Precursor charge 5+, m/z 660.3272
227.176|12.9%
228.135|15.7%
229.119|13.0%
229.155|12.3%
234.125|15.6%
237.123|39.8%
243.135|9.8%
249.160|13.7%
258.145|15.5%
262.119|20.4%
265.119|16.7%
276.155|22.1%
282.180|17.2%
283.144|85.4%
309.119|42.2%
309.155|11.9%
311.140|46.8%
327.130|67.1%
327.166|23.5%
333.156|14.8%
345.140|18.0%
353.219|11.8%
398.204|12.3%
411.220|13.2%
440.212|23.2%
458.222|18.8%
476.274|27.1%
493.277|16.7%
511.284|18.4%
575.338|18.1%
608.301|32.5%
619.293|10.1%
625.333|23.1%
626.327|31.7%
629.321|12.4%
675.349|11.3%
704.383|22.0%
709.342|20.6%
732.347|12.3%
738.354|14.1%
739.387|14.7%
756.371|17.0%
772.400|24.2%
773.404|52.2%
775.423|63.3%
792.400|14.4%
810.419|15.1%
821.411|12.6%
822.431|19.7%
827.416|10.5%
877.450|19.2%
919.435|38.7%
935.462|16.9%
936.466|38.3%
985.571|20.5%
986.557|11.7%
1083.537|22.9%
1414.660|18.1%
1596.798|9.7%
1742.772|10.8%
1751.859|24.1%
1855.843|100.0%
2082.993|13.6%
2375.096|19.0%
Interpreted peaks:
276.155 → y2
476.274 → y4
575.338 → y5
704.383 → y6
775.423 → y7
985.571 → y9
493.277 → y9++
2082.993 → y18
2375.096 → y20
345.140 → b3
458.222 → b4
739.387 → b7
810.419 → b8
258.145 → y2-H2O
327.130 → b3-H2O
440.212 → b4-H2O
608.301 → b6-H2O
282.180 → int(LPA)
353.219 → int(PALA)
Rank 1: ESQLPALAIYESVDDKWDTLPIAEVTVEK and a calcium ion in place of two protons (+37.947 Da), position not fixed by the fragments 40%; alternatively anything else 60%
Neutral mass: 3296.600 Da

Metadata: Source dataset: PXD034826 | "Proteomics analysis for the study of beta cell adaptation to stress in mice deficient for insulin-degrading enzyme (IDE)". The sample is from Mus musculus. Sample details: strain: NOD; material: pancreatic islets. Cleavage enzyme: trypsin. Acquisition was done on timsTOF. The peak lists were processed by MaxQuant, which moves fragments of known charge to their 1+ m/z.